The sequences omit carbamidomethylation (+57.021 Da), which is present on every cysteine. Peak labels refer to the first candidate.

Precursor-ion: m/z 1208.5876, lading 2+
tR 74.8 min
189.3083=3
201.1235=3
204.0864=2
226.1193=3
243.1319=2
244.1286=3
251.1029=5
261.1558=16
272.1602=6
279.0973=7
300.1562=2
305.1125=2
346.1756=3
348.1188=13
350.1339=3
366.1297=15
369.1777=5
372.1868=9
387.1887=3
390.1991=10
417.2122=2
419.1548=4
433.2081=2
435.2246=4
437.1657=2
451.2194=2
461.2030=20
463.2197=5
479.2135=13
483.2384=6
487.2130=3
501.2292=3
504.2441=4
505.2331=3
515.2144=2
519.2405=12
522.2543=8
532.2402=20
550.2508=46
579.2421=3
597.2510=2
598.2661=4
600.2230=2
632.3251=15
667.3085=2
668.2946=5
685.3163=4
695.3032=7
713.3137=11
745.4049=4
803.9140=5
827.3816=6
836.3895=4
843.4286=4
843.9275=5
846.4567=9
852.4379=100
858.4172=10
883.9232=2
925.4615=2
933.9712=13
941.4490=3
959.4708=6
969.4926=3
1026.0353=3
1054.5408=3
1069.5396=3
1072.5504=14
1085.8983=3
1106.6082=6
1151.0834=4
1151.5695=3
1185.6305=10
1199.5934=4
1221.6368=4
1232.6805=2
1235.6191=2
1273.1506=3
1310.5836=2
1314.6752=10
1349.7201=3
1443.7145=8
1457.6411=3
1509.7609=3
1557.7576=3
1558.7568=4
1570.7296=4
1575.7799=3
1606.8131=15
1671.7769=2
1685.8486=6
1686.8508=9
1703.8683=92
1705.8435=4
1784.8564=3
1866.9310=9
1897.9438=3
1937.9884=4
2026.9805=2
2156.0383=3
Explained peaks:
  201.1235 internal-SL
  243.1319 internal-LE
  244.1286 y2-NH3+
  251.1029 a2+
  261.1558 y2+
  272.1602 internal-SLA
  279.0973 b2+
  348.1188 b3-H2O+
  366.1297 b3+
  372.1868 y3-H2O+
  390.1991 y3+
  435.2246 internal-YSLA
  451.2194 a4+
  461.2030 b4-H2O+
  479.2135 b4+
  483.2384 internal-PPCK
  501.2292 y4-H2O+
  519.2405 y4+
  522.2543 a5+
  532.2402 b5-H2O+
  550.2508 b5+
  598.2661 internal-PPCKD
  632.3251 y5+
  685.3163 a6+
  695.3032 b6-H2O+
  713.3137 b6+
  745.4049 y6+
  803.9140 y13++
  827.3816 b14-H2O++
  836.3895 b14++
  843.4286 y14-H2O++
  843.9275 y14-NH3++
  846.4567 y7+
  852.4379 y14++
  883.9232 b15-H2O++
  925.4615 y15-NH3++
  933.9712 y15++
  969.4926 y16++
  1026.0353 y17++
  1069.5396 y18++
  1106.6082 y9+
  1151.0834 y19++
  1199.5934 parent-H2O++
  1221.6368 y10+
  1310.5836 b11+
  1349.7201 y11+
  1457.6411 b12+
  1509.7609 y12+
  1570.7296 b13+
  1606.8131 y13+
  1671.7769 b14+
  1685.8486 y14-H2O+
  1686.8508 y14-NH3+
  1703.8683 y14+
  1784.8564 b15+
  1866.9310 y15+
  1897.9438 b16+
  2026.9805 b17+
  2156.0383 b18+
Proposed peptide: DYSLAYPPCKDFITILEENK - 99%
Chemical formula: C110H166N24O35S
Calculated monoisotopic mass: 2415.1668 Da
Mass error: -2.6 ppm
Backbone bonds with an ion: 18 of 19
From protein: Uncharacterized protein (PSYICH_LOCUS2493, A0A9P0CHA6)
Position in protein: 154-173
Measured neutral mass: 2415.161 Da

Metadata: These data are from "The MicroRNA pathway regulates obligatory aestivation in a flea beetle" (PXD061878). The biological material was derived from Psylliodes chrysocephalus. Conditions of this sample: material: whole body, adult females (pool of 4). Proteolysis: trypsin. Instrument used: Q Exactive. Fragmentation used: HCD.